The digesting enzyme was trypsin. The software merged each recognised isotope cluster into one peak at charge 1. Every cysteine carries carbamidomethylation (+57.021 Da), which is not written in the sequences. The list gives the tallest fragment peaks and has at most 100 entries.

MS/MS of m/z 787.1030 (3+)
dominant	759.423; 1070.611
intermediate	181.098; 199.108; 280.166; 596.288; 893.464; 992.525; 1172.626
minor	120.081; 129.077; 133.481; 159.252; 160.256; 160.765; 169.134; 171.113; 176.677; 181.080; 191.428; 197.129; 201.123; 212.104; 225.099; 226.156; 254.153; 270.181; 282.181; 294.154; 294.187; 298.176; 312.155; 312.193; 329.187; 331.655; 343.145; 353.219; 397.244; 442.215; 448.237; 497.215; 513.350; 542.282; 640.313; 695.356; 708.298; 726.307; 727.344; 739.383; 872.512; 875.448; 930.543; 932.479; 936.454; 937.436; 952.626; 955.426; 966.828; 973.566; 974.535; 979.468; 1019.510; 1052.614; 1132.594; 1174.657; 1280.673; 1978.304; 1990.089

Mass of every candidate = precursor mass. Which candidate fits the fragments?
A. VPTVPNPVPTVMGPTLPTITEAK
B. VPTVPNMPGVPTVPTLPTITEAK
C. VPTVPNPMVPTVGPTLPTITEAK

B fits best. Matches among the b and y ions: 8 for A, 11 for B and 8 for C.

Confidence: 99%
Fragment annotation: a2 = 169.134, int(PT-28) = 171.113, int(PT-18) = 181.098, b2 = 197.129, int(PT) = 199.108, y2-17 = 201.123, int(PN) = 212.104, a3 = 270.181, b3-18 = 280.166, b3 = 298.176, int(PTL) = 312.193, y3-18 = 329.187, int(PNM) = 343.145, b4 = 397.244, int(VPNM) = 442.215, y4 = 448.237, int(PNMPG) = 497.215, int(PTITE) = 542.282, int(PNMPGV) = 596.288, int(PTVPNM) = 640.313, b7 = 739.383, y7 = 759.423, y8 = 872.512, b9-18 = 875.448, b9 = 893.464, y9 = 973.566, b10 = 992.525, y10-18 = 1052.614, y10 = 1070.611, b12-18 = 1172.626